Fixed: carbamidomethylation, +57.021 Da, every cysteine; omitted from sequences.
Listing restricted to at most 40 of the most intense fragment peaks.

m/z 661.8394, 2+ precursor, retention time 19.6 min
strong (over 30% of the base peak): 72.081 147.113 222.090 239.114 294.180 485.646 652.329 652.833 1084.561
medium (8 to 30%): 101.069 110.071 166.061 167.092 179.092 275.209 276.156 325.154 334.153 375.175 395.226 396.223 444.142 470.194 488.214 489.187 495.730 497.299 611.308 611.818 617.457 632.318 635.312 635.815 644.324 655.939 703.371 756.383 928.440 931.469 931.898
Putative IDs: {"THSDQFLVTFK": "firm, 99%"}
Precursor error: -1.8 ppm
Intensity explained: 43%
Bonds covered: 5 of 10
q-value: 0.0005
Ions assigned: 72.081: Imm-V | 101.069: Imm-Q | 110.071: Imm-H | 147.113: y1 | 239.114: b2 | 294.180: y2 | 395.226: y3 | 611.308: y10++ | 652.833: p-H2O++ | 928.440: b8 | 1084.561: y9

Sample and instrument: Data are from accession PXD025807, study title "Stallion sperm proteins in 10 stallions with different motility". The sample was sourced from Equus caballus. Cleavage enzyme: trypsin. Fragmented by CID.